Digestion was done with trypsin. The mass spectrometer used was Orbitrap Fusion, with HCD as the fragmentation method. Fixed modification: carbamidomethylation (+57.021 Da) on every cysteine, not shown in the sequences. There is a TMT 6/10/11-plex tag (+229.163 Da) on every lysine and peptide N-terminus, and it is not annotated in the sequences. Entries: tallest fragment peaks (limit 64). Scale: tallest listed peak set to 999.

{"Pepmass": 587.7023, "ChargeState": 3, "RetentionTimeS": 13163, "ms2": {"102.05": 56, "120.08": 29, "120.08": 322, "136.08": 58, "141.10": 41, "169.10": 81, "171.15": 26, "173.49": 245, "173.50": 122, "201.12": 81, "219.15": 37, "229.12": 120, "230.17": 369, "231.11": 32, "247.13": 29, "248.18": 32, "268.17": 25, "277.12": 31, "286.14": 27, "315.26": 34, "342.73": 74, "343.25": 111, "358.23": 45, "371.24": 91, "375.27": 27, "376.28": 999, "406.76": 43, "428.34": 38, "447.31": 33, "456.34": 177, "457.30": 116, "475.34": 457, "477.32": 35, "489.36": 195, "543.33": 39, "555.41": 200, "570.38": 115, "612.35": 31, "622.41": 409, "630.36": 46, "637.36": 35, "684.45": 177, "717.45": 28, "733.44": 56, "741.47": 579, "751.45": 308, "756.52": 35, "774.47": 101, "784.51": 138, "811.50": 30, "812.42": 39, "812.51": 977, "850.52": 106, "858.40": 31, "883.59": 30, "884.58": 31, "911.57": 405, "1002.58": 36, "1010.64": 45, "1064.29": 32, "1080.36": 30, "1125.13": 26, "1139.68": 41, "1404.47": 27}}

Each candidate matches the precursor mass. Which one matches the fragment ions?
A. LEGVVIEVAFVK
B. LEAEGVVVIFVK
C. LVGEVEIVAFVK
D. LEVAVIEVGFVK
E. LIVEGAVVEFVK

Pick E, LIVEGAVVEFVK. The b and y ions that match come to 5 for A, 6 for B, 5 for C, 6 for D and 14 for E.

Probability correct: 99%
Fragment assignments: 102.05 [E immonium], 120.08 [F immonium], 201.12 [int. VE-CO], 229.12 [int. VE], 230.17 [intact tag], 277.12 [int. EF], 286.14 [int. VEG], 315.26 [a1], 343.25 [b1], 376.28 [y1], 428.34 [a2], 456.34 [b2], 475.34 [y2], 555.41 [b3], 622.41 [y3], 684.45 [b4], 733.44 [y4-H2O], 741.47 [b5], 751.45 [y4], 784.51 [a6], 812.51 [b6], 850.52 [y5], 883.59 [a7], 911.57 [b7], 1010.64 [b8], 1139.68 [b9]